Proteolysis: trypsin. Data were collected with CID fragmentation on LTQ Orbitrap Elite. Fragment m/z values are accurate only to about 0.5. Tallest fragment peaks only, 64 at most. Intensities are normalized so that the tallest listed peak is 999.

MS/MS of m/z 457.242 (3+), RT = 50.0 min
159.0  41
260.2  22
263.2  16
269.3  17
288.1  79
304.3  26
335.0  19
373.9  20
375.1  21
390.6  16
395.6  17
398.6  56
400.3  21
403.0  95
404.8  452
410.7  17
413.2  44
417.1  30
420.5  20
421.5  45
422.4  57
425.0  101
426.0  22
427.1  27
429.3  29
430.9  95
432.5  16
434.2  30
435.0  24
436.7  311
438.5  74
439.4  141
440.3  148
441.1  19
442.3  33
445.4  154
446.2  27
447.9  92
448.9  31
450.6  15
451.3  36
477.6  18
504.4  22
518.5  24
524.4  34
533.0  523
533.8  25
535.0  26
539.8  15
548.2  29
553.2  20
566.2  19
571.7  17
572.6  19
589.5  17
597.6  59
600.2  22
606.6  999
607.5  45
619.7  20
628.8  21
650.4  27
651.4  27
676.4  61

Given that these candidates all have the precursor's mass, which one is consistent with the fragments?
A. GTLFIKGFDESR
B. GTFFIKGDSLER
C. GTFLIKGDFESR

B
b and y ions matched: 3 for A, 13 for B and 5 for C.

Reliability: firm
Peak assignments: y10^2 606.6, y9^2 533.0, y10^3 404.8, b8-18^2 425.0, y7^2 403.0, b2 159.0, y3 417.1, y2 304.3, y4 504.4